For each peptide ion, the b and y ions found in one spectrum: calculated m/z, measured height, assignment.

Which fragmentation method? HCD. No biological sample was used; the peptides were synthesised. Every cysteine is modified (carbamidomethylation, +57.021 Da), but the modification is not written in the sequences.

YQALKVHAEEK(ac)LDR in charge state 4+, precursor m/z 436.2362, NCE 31
175.119 559 y1
202.119 50 y3^2
287.171 20 y4^2
290.146 809 y2
292.129 380 b2
363.166 140 b3
403.230 999 y3
456.259 20 b8^2
476.250 20 b4
484.272 20 y12^3
520.262 120 y8^2
520.780 130 b9^2
569.796 40 y9^2
573.336 110 y4
585.301 220 b10^2
604.345 10 b5
633.844 60 y10^2
670.354 20 b11^2
690.386 40 y11^2
702.378 70 y5
703.414 50 b6
831.421 50 y6
840.473 40 b7
902.458 70 y7
911.510 10 b8
1039.517 20 y8
1040.552 20 b9
1169.595 10 b10

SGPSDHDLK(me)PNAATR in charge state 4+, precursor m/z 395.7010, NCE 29
145.061 380 b2
175.119 100 y1
276.167 30 y2
315.172 70 y6^2
347.204 80 y3
379.544 519 y10^3
386.227 160 y7^2
417.886 230 y11^3
418.241 110 y4
442.769 769 y8^2
446.897 819 y12^3
479.248 999 y13^3
498.255 639 y14^3
500.283 549 y9^2
532.284 70 y5
568.812 709 y10^2
626.326 280 y11^2
629.337 819 y6
669.842 759 y12^2
771.447 70 y7
884.531 100 y8
999.558 20 y9

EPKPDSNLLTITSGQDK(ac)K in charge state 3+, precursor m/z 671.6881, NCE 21
147.113 60 y1
317.218 60 y2
355.198 10 b3
403.206 140 y7^2
441.222 160 b8^2
459.748 130 y8^2
497.764 190 b9^2
510.272 150 y9^2
548.288 250 b10^2
560.304 40 y4
566.814 60 y10^2
604.830 120 b11^2
617.325 400 y5
655.354 180 b12^2
698.870 70 b13^2
704.357 559 y6
768.352 20 b7
791.410 20 b15^2
805.405 999 y7
881.436 200 b8
918.489 280 y8
933.976 50 b17^2
994.520 140 b9
1019.537 490 y9
1095.568 100 b10
1132.621 70 y10
1208.652 40 b11

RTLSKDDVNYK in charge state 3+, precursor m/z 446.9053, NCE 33
147.113 549 y1
258.156 300 b2
310.176 619 y2
351.201 500 b6^2
371.240 649 b3
377.174 50 y6^2
408.714 589 b7^2
424.219 539 y3
441.222 210 y7^2
458.272 999 b4
484.738 50 y8^2
515.270 160 b9^2
523.287 430 y4
586.367 280 b5
596.801 50 b10^2
638.314 490 y5
701.394 170 b6
753.341 809 y6
816.421 210 b7
881.436 80 y7
915.489 60 b8
1029.532 80 b9

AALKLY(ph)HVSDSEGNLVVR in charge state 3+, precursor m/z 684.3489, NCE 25
143.081 40 b2
175.119 150 y1
256.166 50 b3
274.187 90 y2
373.256 110 y3
384.261 40 b4
439.220 979 b7^2
486.340 70 y4
488.754 949 b8^2
497.345 30 b5
532.270 420 b9^2
538.273 40 y10^2
587.807 140 y11^2
589.784 789 b10^2
600.383 100 y5
633.300 340 b11^2
656.336 80 y12^2
657.404 709 y6
697.821 609 b12^2
726.332 110 b13^2
777.851 110 y13^2
783.353 160 b14^2
786.447 260 y7
834.393 320 y14^2
839.895 130 b15^2
873.479 559 y8
877.433 410 b7
889.430 140 b16^2
898.441 270 y15^2
938.964 100 b17^2
954.983 100 y16^2
976.502 50 b8
988.506 470 y9
1075.538 999 y10
1174.606 80 y11

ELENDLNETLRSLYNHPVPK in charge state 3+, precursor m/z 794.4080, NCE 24
147.113 22 y1
243.134 304 b2
244.166 282 y2
372.177 87 b3
440.287 87 y4
577.346 22 y5
601.246 22 b5
605.838 65 y10^2
662.380 65 y11^2
691.389 43 y6
712.904 195 y12^2
777.425 152 y13^2
834.447 608 y14^2
854.452 261 y7
890.989 521 y15^2
948.502 434 y16^2
971.469 43 b16^2
1005.524 803 y17^2
1054.568 22 y9
1069.529 109 b18^2
1070.045 999 y18^2
1126.587 22 y19^2

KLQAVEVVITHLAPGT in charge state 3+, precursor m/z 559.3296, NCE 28
120.066 90 y1
242.186 10 b2
274.140 679 y3
335.200 10 b6^2
345.177 10 y4
370.245 20 b3
384.734 20 b7^2
434.269 20 b8^2
441.282 30 b4
540.350 40 b5
541.334 30 b10^2
609.864 290 b11^2
666.406 450 b12^2
669.393 140 b6
696.367 30 y7
701.924 999 b13^2
750.451 10 b14^2
768.461 160 b7
778.962 80 b15^2
809.452 40 y8
867.530 80 b8
908.520 20 y9
980.614 30 b9
1081.662 50 b10

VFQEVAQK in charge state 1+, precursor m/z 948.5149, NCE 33
147.113 90 y1
247.144 160 b2
275.171 140 y2
346.208 579 y3
375.203 539 b3
445.277 380 y4
504.245 999 b4
574.320 170 y5
603.314 240 b5
674.351 180 b6
702.378 110 y6
802.409 30 b7
849.446 70 y7

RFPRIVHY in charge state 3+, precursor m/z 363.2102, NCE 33
182.081 529 y1
201.118 20 b3^2
279.169 999 b4^2
304.177 210 b2
319.140 250 y2
335.711 400 b5^2
385.245 539 b6^2
401.230 40 b3
453.775 220 b7^2
670.415 20 b5
769.483 160 b6

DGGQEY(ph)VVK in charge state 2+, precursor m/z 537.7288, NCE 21
147.113 649 y1
173.056 180 b2
230.077 200 b3
246.181 240 y2
345.250 170 y3
358.136 310 b4
423.194 350 y6^2
451.705 789 y7^2
480.215 360 y8^2
487.178 150 b5
588.279 509 y4
717.322 999 y5
730.208 80 b6
829.276 170 b7
845.380 80 y6
902.402 200 y7
928.345 300 b8

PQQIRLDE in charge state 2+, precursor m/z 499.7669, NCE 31
148.060 230 y1
226.119 609 b2
263.087 70 y2
312.185 80 b5^2
354.177 190 b3
368.727 30 b6^2
426.240 300 b7^2
451.241 50 y7^2
467.261 40 b4
532.273 180 y4
623.362 40 b5
645.357 280 y5
736.446 20 b6
773.415 999 y6
851.473 40 b7
901.474 539 y7

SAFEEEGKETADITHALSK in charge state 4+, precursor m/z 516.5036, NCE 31
147.113 260 y1
159.076 999 b2
234.145 340 y2
278.166 180 y5^2
306.145 50 b3
328.690 320 y6^2
347.229 220 y3
385.232 290 y7^2
418.266 440 y4
442.745 190 y8^2
457.581 110 y13^3
478.264 120 y9^2
528.788 120 y10^2
543.609 250 y15^3
555.325 529 y5
586.623 140 y16^3
593.309 110 y11^2
635.646 619 y17^3
656.373 769 y6
659.325 100 y18^3
685.867 480 y13^2
750.389 340 y14^2
769.457 240 y7
814.910 779 y15^2
879.431 480 y16^2
884.484 400 y8
955.521 240 y9
1056.568 220 y10
1185.611 170 y11

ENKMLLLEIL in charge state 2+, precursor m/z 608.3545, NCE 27
132.102 190 y1
244.093 20 b2
245.186 430 y2
372.188 20 b3
374.229 80 y3
421.744 40 b7^2
486.265 270 b8^2
487.313 40 y4
503.228 30 b4
542.807 50 b9^2
600.397 20 y5
616.312 80 b5
729.396 150 b6
842.480 220 b7
971.523 999 b8
1084.607 130 b9

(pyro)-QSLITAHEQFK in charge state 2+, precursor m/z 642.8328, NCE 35
147.113 320 y1
199.071 30 b2
294.181 330 y2
312.155 170 b3
344.674 270 y5^2
380.193 140 y6^2
422.240 250 y3
425.239 180 b4
430.717 390 y7^2
487.259 190 y8^2
526.287 240 b5
543.801 30 y9^2
551.282 380 y4
597.324 20 b6
688.341 549 y5
734.383 80 b7
759.378 509 y6
860.426 999 y7
863.426 120 b8
973.510 160 y8
991.484 140 b9
1138.553 30 b10